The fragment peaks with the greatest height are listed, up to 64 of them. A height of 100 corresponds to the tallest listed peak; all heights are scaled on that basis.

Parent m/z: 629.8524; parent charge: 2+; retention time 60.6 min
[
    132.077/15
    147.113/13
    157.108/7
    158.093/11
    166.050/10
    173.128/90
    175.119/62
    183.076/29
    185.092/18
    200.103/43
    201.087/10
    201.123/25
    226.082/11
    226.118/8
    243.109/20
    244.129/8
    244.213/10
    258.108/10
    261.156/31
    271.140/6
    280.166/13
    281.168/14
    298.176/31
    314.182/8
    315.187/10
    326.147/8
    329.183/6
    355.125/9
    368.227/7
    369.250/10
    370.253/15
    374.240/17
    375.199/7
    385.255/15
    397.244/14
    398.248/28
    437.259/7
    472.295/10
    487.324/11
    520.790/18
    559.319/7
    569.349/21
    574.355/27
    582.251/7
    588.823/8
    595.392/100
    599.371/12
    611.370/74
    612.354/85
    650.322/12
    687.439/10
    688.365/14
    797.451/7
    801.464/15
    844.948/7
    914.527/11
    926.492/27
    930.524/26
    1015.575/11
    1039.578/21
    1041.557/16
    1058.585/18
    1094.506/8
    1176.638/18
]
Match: SLQENLSLLNK
Conf.: near certain
Formula: C54H95N15O19
Precursor error: -2.1 ppm
Share of listed intensity explained: 25%
Cleavages seen: 8 of 10
Explained peaks:
147.113  y1
173.128  a2
201.123  b2
244.129  y2-17
261.156  y2
329.183  b3
374.240  y3
487.324  y4
520.790  y9-18^2
574.355  y5
687.439  y6
930.524  y8
1041.557  y9-17
1058.585  y9
Probably co-isolated: AQAELAQHIESDPLPLR/3 at m/z 630.00, with y1 175.119, b2 200.103, b3 271.140, y3 385.255, y5 595.392, y7 797.451, y8 926.492, y9 1039.578, y10 1176.638

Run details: The sample under study is from Entamoeba histolytica HM-1:IMSS. Experimental condition: strain: HM-1:IMSS; material: trophozoites; genotype: HA-EhRacM overexpression; treatment: DSP crosslinking; medium: BIS medium; extract: anti-HA co-immunoprecipitation eluate. Peptides were produced with trypsin as the protease. The spectra were recorded on Orbitrap Fusion Lumos.